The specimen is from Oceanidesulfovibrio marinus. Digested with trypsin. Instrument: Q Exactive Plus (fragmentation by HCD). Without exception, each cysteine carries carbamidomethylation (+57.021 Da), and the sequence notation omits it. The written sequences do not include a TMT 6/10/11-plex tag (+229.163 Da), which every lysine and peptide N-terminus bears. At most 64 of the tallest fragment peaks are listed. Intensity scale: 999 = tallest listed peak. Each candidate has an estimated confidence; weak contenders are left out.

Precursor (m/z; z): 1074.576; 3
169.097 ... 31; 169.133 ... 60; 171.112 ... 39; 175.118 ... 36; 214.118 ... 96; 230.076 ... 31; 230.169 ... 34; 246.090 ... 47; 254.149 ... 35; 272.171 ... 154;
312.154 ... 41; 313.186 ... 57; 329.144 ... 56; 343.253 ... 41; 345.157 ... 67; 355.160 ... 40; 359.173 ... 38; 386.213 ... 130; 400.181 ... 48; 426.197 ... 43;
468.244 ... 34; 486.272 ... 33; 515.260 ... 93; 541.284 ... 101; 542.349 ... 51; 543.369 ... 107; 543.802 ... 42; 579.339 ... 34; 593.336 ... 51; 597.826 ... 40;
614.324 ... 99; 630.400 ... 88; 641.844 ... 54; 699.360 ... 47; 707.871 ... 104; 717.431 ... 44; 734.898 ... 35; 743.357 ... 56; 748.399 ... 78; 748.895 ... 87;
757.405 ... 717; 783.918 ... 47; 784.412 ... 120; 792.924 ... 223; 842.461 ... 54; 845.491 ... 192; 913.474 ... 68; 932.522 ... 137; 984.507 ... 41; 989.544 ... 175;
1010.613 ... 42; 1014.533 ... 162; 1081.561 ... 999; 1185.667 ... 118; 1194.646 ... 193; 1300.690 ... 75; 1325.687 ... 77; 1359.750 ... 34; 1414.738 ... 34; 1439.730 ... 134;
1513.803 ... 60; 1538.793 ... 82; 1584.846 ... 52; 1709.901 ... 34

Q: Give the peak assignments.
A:
| m/z | ion |
|---|---|
| 169.097 | internal PA |
| 171.112 | internal VA |
| 175.118 | y1 |
| 214.118 | internal NV |
| 230.076 | internal DN |
| 230.169 | cleaved tag |
| 246.090 | internal NM |
| 254.149 | internal GPV |
| 272.171 | y2 |
| 312.154 | internal PVD |
| 313.186 | internal VVN |
| 329.144 | internal VDN |
| 343.253 | b1 |
| 345.157 | internal VNM |
| 359.173 | internal NML |
| 386.213 | y3 |
| 400.181 | internal DNVA |
| 426.197 | internal PVDN |
| 468.244 | internal PAGLE |
| 515.260 | y4 |
| 541.284 | y10²⁺ |
| 543.369 | b3 |
| 597.826 | y11²⁺ |
| 614.324 | y5 |
| 630.400 | b4 |
| 717.431 | b5 |
| 845.491 | b6 |
| 913.474 | y8 |
| 932.522 | b7 |
| 984.507 | y9 |
| 989.544 | b8 |
| 1081.561 | y10 |
| 1185.667 | b10 |
| 1194.646 | y11 |
| 1300.690 | b11 |
| 1325.687 | y12 |
| 1414.738 | b12 |
| 1439.730 | y13 |
| 1513.803 | b13 |
| 1538.793 | y14 |
| 1584.846 | b14 |

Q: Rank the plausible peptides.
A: {"LSISSQSGPVDNVAVVNMLPAGLEVENPR": 0.99}

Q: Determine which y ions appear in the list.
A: y1, y2, y3, y4, y5, y8, y9, y10, y11, y12, y13 and y14.

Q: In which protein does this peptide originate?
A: Alpha-2-macroglobulin family protein (E8L03_03960, A0ABX6NE97), residues 1720 to 1748; it is shared, with other genes numbering 1.

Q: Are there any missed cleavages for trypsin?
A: No, none.